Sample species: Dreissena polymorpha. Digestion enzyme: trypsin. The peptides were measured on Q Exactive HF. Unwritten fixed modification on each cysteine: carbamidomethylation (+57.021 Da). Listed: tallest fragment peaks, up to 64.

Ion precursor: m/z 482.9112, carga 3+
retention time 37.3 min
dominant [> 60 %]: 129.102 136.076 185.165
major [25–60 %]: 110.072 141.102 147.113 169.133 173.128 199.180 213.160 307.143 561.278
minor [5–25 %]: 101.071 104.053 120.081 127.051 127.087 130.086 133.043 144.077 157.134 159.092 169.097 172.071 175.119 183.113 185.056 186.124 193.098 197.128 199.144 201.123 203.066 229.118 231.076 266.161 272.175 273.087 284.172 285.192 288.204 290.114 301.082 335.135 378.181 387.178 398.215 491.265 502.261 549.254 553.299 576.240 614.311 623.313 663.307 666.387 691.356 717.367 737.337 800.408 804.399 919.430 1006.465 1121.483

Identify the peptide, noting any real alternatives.
IVLDSDSGVYGGHK
Estimated probability: 0.99

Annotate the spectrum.
147.113,y1
284.172,y2
398.215,y4
561.278,y5
717.367,y7
804.399,y8
919.430,y9
1006.465,y10
1121.483,y11
213.160,b2
129.102,y1-H2O
130.086,y1-NH3
266.161,y2-H2O
185.165,a2
110.072,immonium H
136.076,immonium Y

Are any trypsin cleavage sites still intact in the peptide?
No.

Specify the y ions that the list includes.
y1, y2, y4, y5, y7, y8, y9, y10 and y11.